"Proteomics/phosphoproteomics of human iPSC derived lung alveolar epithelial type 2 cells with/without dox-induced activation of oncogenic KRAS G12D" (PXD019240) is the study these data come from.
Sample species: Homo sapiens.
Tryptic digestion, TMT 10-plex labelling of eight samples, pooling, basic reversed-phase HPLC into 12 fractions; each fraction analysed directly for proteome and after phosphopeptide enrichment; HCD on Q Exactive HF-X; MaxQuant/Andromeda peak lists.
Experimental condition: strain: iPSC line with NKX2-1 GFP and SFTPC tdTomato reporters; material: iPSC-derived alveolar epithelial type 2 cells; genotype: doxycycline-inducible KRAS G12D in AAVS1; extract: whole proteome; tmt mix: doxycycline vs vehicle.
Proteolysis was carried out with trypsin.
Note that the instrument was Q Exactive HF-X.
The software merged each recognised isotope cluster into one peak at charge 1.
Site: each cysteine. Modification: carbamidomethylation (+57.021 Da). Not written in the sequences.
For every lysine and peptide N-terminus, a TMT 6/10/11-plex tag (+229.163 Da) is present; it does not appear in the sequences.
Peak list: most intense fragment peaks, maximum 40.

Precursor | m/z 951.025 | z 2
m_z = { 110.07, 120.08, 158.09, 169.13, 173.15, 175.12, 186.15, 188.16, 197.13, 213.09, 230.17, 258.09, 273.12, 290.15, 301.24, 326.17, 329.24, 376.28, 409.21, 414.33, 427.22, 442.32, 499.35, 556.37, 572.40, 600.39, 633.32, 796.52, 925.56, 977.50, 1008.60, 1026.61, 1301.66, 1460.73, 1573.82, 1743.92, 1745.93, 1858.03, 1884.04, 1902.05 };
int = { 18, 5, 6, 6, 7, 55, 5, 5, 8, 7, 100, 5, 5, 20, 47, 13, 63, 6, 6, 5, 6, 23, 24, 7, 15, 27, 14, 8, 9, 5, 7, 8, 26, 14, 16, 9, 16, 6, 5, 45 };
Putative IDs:
1. VLGTPVETIELTEDR | very strong, 99%
PTMs: only the fixed ones; Chemical formula: C80[13C]4H142N19[15N]O29; Calculated monoisotopic mass: 1900.0356 Da; Intensity explained: 73%; Cleavages seen: 10 of 14; Organism: Homo sapiens; Observed mass: 1900.035 Da; Order not fixed by the main ion series: P5-V6, I9-E10, L11-E13
Fragment annotation: y1 175.12 | y2 290.15 | y5 633.32 | y11 1301.66 | b1 329.24 | b2 442.32 | b3 499.35 | b4 600.39 | b6 796.52 | b7 925.56 | b8 1026.61 | y1-NH3 158.09 | y2-NH3 273.12 | b8-H2O 1008.60 | a1 301.24 | a2 414.33 | a4 572.40 | PV-CO internal 169.13 | PV internal 197.13 | PVE internal 326.17 | TPVE internal 427.22 | intact tag 230.17